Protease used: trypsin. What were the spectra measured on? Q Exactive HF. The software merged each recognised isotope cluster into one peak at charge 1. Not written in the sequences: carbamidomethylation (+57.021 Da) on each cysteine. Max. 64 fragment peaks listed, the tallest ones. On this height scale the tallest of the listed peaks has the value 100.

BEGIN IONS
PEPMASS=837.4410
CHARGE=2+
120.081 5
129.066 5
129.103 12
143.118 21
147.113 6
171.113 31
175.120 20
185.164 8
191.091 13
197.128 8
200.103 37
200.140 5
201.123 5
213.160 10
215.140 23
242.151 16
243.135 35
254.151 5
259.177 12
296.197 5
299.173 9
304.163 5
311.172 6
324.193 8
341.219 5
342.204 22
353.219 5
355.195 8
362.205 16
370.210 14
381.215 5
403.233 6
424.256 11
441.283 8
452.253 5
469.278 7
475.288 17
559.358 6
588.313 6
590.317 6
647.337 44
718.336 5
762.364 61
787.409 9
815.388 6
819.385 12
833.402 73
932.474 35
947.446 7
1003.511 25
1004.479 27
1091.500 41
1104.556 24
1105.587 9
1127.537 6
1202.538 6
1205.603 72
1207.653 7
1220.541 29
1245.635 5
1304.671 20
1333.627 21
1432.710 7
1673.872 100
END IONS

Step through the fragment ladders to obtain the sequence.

The neutral mass is 1672.867 Da for the 2+ precursor at m/z 837.4410.

y series, C-terminal residue first, counted from water plus a proton (19.018):
y1 147.113: +128.095 = K
y3 362.205: +215.092 = a gap consistent with N + T, or Q + S
y4 475.288: +113.083 = L/I
y5 590.317: +115.029 = D
y6 647.337: +57.020 = G
y7 762.364: +115.027 = a gap consistent with D
y8 833.402: +71.038 = A
y9 932.474: +99.072 = V
y10 1003.511: +71.037 = A
y11 1104.556: +101.045 = T
y12 1205.603: +101.047 = T
y13 1304.671: +99.068 = V
Going from the last y ion to the whole peptide (MH+): 369.20 = a gap that this step does not resolve

b series from the N-terminal end, starting value H+ (1.007):
b2 171.113: +170.106 = a gap consistent with A + V, or G + L/I
b3 242.151: +71.038 = A
b4 370.210: +128.059 = Q
b5 469.278: +99.068 = V

Combined: [170.106]AQVTTAVA[115.027]GDL[215.092]K. These steps give only the mass of each gap. Any L could be I.

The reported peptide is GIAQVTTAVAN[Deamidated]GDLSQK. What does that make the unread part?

GI accounts for the 170.106 gap (calc. 170.106).
N[Deamidated] accounts for the 115.027 gap (calc. 115.027).
SQ accounts for the 215.092 gap (calc. 215.091).
Peptide mass: 1672.863 Da (calculated).

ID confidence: very high, 99%
Interpreted peaks:
147.113 y1
362.205 y3
475.288 y4
590.317 y5
647.337 y6
762.364 y7
833.402 y8
932.474 y9
1003.511 y10
1104.556 y11
1205.603 y12
1304.671 y13
171.113 b2
242.151 b3
370.210 b4
469.278 b5
129.103 y1-H2O
815.388 y8-H2O
452.253 b5-NH3
143.118 a2
441.283 a5
1673.872 prec
200.103 AQ internal
201.123 VT internal
299.173 AQV internal